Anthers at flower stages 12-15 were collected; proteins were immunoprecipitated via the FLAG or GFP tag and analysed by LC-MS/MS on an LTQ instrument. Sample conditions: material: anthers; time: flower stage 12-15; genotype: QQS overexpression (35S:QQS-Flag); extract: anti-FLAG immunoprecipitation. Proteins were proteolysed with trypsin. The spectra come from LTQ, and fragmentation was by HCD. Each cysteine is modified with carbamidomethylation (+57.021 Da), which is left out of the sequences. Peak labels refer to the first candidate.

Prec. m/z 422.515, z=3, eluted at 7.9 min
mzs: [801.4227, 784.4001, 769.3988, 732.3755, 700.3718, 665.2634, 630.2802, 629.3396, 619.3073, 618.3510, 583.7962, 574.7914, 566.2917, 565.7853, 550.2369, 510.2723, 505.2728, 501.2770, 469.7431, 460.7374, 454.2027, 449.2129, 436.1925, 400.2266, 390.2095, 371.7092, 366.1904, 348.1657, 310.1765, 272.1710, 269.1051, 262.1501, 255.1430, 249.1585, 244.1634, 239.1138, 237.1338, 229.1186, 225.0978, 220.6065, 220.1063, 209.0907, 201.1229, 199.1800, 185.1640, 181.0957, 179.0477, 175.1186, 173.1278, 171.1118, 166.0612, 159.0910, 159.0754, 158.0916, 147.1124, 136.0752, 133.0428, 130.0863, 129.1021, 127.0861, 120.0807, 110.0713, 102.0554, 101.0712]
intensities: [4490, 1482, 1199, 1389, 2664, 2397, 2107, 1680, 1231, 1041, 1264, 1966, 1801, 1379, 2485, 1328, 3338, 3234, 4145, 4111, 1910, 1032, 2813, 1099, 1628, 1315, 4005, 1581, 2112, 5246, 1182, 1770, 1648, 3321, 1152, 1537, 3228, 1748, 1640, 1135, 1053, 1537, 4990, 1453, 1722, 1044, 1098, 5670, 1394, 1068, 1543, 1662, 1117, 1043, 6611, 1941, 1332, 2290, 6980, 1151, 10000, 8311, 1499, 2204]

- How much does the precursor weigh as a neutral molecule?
  The calculation (m/z − 1.00728) × 3 returns 1264.523 Da.

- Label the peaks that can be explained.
  175.1186	y1 +R
262.1501	y2 +S
390.2095	y3 +Q
550.2369	y4 +C
665.2634	y5 +D
225.0978	b2 +HS
454.2027	b5 +AGT
158.0916	y1-NH3
436.1925	b5-H2O
101.0712	imm(Q)
110.0713	imm(H)
120.0807	imm(F)
133.0428	imm(C(cam))

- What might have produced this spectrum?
  HSAGTFDCQSR, probability 99%

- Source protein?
  L-ascorbate peroxidase 1, cytosolic (APX1, Q05431), residues 42 to 52.